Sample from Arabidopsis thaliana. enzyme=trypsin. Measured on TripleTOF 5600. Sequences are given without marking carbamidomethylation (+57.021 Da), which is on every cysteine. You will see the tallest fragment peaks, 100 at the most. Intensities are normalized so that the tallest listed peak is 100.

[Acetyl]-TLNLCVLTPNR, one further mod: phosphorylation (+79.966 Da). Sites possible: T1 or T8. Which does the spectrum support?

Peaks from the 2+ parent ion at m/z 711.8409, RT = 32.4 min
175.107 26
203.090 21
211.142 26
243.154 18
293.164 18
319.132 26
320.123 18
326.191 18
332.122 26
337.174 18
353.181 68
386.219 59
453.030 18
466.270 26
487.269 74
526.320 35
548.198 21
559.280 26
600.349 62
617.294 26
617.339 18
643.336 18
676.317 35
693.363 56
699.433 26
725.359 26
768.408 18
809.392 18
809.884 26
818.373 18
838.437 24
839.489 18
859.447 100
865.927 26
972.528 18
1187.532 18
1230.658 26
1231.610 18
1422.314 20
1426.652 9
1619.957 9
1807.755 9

T1 carries the modification: [Acetyl]-T[Phospho]LNLCVLTPNR. ion(s): y4 at 487.269, y5 at 600.349 and y7 at 859.447 | fits: T1 | does not fit: T8.

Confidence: very high
Identified fragments:
b3-H3PO4: 353.181
y3: 386.219
b4-H3PO4: 466.270
y4: 487.269
y5: 600.349
b6-H3PO4: 725.359
b7-H3PO4: 838.437
y7: 859.447
y8: 972.528